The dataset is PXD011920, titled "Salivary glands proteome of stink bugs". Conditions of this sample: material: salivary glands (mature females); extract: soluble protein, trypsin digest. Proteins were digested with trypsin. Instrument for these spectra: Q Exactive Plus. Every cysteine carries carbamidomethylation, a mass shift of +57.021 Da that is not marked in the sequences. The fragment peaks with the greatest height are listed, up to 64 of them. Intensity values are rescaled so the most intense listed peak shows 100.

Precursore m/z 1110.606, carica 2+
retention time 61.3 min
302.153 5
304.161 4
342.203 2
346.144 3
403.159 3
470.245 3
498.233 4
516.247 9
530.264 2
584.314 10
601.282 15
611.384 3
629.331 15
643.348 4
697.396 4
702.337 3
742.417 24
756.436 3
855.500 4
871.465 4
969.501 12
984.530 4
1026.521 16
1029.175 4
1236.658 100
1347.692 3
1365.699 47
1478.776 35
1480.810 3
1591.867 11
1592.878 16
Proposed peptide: LGMVDLLIEPLGPGLTPAEER
Est. probability: 99%
Intensity explained: 84%
Bonds covered: 10 of 20
Residues whose order the peaks leave open: L1-M3, V4-D5, P10-L11, P13-L15, T16-E19, E20-R21
Assignments:
302.153 5 "b3"
304.161 4 "y2"
342.203 2 "int DLL"
346.144 3 "int MVD"
403.159 3 "?"
470.245 3 "?"
498.233 4 "b5-H2O"
516.247 9 "b5"
530.264 2 "?"
584.314 10 "?"
601.282 15 "?"
611.384 3 "?"
629.331 15 "b6"
643.348 4 "?"
697.396 4 "?"
702.337 3 "y6"
742.417 24 "b7"
756.436 3 "?"
855.500 4 "b8"
871.465 4 "?"
969.501 12 "y9"
984.530 4 "?"
1026.521 16 "y10"
1029.175 4 "?"
1236.658 100 "y12"
1347.692 3 "y13-H2O"
1365.699 47 "y13"
1478.776 35 "y14"
1480.810 3 "?"
1591.867 11 "y15"
1592.878 16 "y15 M+1"